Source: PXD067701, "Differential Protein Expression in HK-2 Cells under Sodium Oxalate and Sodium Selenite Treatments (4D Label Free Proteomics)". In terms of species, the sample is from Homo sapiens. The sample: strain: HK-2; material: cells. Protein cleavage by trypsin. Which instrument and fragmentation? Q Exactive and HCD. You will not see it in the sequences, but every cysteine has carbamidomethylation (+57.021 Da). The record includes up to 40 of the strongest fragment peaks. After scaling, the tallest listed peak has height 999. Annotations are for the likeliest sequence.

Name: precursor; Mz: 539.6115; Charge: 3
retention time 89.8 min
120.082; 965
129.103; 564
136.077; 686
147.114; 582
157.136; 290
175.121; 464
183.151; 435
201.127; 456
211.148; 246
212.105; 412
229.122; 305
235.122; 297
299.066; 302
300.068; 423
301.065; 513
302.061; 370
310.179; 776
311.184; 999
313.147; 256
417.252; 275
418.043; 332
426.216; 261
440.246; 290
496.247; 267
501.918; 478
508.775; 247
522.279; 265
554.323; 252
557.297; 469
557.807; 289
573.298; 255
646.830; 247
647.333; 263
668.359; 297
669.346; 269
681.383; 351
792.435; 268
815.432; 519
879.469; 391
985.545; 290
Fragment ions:
mz,ion
120.082,imm F
175.121,y1
183.151,a2
211.148,b2
417.252,y3
501.918,y12+++
646.830,y10++
647.333,y10++ isotope
668.359,y5
815.432,y6
985.545,y8
Best match: LPNFCGIFNHLER, probability 90%
PTMs: only the fixed ones | Precursor error: +12.2 ppm | Explained intensity: 28% | Backbone bonds with an ion: 8 of 12 | Species: Homo sapiens | Precursor neutral mass: 1615.813 Da | Peptide ends: one end was not made by the enzyme